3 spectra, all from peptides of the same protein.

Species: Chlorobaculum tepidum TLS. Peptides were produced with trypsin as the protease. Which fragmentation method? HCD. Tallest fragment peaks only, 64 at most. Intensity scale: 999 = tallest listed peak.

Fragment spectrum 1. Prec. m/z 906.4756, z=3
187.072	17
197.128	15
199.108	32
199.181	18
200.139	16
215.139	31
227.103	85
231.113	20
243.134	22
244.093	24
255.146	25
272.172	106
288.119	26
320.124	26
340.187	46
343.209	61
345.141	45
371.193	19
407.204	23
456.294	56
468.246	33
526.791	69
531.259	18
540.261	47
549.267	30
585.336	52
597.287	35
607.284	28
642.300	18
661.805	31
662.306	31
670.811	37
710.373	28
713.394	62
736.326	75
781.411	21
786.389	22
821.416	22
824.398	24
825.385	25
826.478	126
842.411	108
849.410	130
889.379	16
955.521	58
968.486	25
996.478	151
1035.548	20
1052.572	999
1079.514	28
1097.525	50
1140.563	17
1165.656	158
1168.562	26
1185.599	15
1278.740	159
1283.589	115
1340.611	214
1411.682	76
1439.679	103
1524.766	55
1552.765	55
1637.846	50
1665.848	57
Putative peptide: SYRAEELFTADGVLLPELQELAPR
Posterior probability: 99%
Peak assignments:
* 187.07 = internal AD
* 199.11 = internal PE-CO
* 215.14 = internal EL-CO
* 227.10 = internal PE
* 231.11 = b4-NH3++
* 243.13 = internal EL
* 244.09 = internal ADG
* 255.15 = y2-NH3
* 272.17 = y2
* 288.12 = internal TAD
* 340.19 = internal LPE
* 343.21 = y3
* 345.14 = internal TADG
* 371.19 = internal ELQ
* 407.20 = b3
* 456.29 = y4
* 468.25 = internal PELQ
* 526.79 = y9++
* 540.26 = b9-H2O++
* 549.27 = b9++
* 585.34 = y5
* 597.29 = internal PELQE
* 607.28 = b5
* 642.30 = b11++
* 661.81 = b12-H2O++
* 662.31 = b12-H2O++ isotope
* 670.81 = b12++
* 710.37 = internal PELQEL
* 713.39 = y6
* 736.33 = b6
* 821.42 = a7
* 826.48 = y7
* 849.41 = b7
* 955.52 = y8
* 968.49 = a8
* 996.48 = b8
* 1035.55 = y9-NH3
* 1052.57 = y9
* 1079.51 = b9-H2O
* 1097.53 = b9
* 1140.56 = a10
* 1165.66 = y10
* 1168.56 = b10
* 1278.74 = y11
* 1283.59 = b11
* 1340.61 = b12
* 1411.68 = a13
* 1439.68 = b13
* 1524.77 = a14
* 1552.77 = b14
* 1637.85 = a15
* 1665.85 = b15

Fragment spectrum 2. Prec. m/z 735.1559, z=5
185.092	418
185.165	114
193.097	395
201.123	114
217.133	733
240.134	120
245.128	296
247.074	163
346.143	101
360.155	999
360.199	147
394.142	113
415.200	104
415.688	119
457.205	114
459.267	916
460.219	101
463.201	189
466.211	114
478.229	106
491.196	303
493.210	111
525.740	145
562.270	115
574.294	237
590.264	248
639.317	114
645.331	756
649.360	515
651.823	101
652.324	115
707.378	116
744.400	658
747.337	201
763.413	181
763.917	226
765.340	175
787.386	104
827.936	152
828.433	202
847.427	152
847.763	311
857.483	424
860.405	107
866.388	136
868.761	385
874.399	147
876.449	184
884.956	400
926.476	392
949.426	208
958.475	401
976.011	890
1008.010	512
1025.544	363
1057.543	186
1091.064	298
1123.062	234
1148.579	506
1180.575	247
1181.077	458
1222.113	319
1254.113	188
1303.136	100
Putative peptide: GYKEEGTTTTPFDMVVM[Oxidation]NELDRFHLVADVANR
Posterior probability: 99%
Peak assignments:
* 193.10 = a2
* 217.13 = internal PF-CO
* 245.13 = internal PF
* 247.07 = internal DM
* 346.14 = internal DMV
* 360.16 = internal PFD
* 360.20 = y3
* 394.14 = internal FDM
* 459.27 = y4
* 460.22 = b4-H2O
* 478.23 = b4
* 491.20 = internal PFDM
* 493.21 = internal FDMV
* 525.74 = b10-H2O++
* 574.29 = y5
* 590.26 = internal PFDMV
* 639.32 = y16+++
* 645.33 = y6
* 649.36 = y11++
* 744.40 = y7
* 747.34 = b7-H2O
* 763.41 = y13++
* 763.92 = y13++ isotope
* 765.34 = b7
* 787.39 = y20+++
* 827.94 = y14++
* 828.43 = y14++ isotope
* 857.48 = y8
* 866.39 = b8
* 868.76 = y22+++
* 876.45 = y15-NH3++
* 884.96 = y15++
* 926.48 = y16-CH4SO++
* 949.43 = b9-H2O
* 958.48 = y16++
* 976.01 = y17-CH4SO++
* 1008.01 = y17++
* 1025.54 = y18-CH4SO++
* 1057.54 = y18++
* 1091.06 = y19-CH4SO++
* 1123.06 = y19++
* 1148.58 = y20-CH4SO++
* 1180.58 = y20++
* 1181.08 = y20++ isotope
* 1222.11 = y21-CH4SO++
* 1254.11 = y21++

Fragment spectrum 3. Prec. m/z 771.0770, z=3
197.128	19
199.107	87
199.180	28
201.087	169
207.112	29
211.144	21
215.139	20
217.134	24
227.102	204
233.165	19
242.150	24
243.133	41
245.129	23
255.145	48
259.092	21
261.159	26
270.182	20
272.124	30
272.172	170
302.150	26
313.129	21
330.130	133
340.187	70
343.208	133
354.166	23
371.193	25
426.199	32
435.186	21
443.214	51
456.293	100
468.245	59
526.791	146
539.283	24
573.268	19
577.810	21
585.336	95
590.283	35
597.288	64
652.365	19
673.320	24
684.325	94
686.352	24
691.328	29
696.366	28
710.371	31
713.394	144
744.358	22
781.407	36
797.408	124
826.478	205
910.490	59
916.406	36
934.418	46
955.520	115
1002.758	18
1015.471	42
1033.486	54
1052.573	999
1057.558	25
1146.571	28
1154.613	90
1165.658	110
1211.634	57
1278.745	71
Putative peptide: AEELFTADGVLLPELQELAPR
Posterior probability: 99%
Peak assignments:
* 199.11 = internal PE-CO
* 201.09 = b2
* 211.14 = internal LP
* 215.14 = internal EL-CO
* 227.10 = internal PE
* 233.17 = internal LF-CO
* 242.15 = internal LQ
* 243.13 = internal EL
* 255.15 = y2-NH3
* 259.09 = internal EE
* 261.16 = internal LF
* 270.18 = internal GVL
* 272.12 = internal DGV
* 272.17 = y2
* 330.13 = b3
* 340.19 = internal LPE
* 343.21 = y3
* 371.19 = internal ELQ
* 435.19 = internal FTAD
* 443.21 = b4
* 456.29 = y4
* 468.25 = internal PELQ
* 526.79 = y9++
* 585.34 = y5
* 590.28 = b5
* 597.29 = internal PELQE
* 673.32 = b6-H2O
* 691.33 = b6
* 696.37 = y6-NH3
* 710.37 = internal PELQEL
* 713.39 = y6
* 744.36 = b7-H2O
* 826.48 = y7
* 916.41 = b9-H2O
* 934.42 = b9
* 955.52 = y8
* 1015.47 = b10-H2O
* 1033.49 = b10
* 1052.57 = y9
* 1146.57 = b11
* 1165.66 = y10
* 1278.75 = y11

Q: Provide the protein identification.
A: Probable phosphoketolase (CT1524, Q8KCA0).

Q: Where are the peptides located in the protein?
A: SYRAEELFTADGVLLPELQELAPR (331-354), AEELFTADGVLLPELQELAPR (334-354), GYKEEGTTTTPFDMVVMNELDRFHLVADVANR (717-748).

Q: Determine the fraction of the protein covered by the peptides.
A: 56 of 791 residues (7%).